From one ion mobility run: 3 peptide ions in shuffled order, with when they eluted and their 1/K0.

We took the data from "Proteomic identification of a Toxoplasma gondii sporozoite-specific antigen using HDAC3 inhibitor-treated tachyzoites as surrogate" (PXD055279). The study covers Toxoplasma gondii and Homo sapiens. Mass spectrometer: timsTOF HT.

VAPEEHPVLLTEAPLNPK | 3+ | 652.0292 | 10.3 min | 0.920
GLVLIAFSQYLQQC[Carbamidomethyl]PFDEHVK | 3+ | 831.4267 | 18.8 min | 1.041
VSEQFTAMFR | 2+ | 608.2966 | 11.7 min | 0.894